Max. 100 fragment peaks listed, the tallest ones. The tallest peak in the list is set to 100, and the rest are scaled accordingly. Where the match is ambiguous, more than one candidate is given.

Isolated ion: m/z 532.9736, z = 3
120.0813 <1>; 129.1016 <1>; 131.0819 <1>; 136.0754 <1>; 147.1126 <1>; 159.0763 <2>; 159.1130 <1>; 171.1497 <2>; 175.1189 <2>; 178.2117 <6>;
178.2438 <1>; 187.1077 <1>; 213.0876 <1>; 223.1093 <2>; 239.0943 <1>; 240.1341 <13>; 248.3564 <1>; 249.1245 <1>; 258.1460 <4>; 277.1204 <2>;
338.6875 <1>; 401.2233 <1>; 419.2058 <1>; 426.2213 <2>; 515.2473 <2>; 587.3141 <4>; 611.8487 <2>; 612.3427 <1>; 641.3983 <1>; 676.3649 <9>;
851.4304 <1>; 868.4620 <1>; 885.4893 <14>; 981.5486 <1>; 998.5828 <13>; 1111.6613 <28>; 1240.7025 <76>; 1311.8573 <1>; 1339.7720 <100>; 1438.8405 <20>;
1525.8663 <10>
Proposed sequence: ASVVELLAARPEVSR
Probability correct: 0.99
PTMs: none
Calculated mass: 1595.8995 Da
Precursor error: -0.3 ppm
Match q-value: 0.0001
Observed mass: 1595.899 Da
Order not shown by the fragments: A8-R10, P11-S14
Annotated peaks: 131.0819 is a2, 159.0763 is b2, 159.1130 is internal SV-CO, 175.1189 is y1, 187.1077 is internal SV, 240.1341 is b3-H2O, 258.1460 is b3, 587.3141 is y5, 611.8487 is y11-H2O^2+, 612.3427 is y11-NH3^2+, 868.4620 is y8-NH3, 885.4893 is y8, 981.5486 is y9-NH3, 998.5828 is y9, 1111.6613 is y10, 1240.7025 is y11, 1339.7720 is y12, 1438.8405 is y13, 1525.8663 is y14

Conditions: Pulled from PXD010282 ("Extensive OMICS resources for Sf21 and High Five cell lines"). Species in the dataset: Spodoptera frugiperda and Trichoplusia ni. The sample: strain: High Five; material: cells; extract: tryptic peptides, high pH reversed-phase prefractionated; method: MaxQuant Andromeda peak list, HCD FTMS. The digest was prepared with trypsin. Peaks come from MaxQuant's processed lists, in which most multiply charged fragments are given as 1+.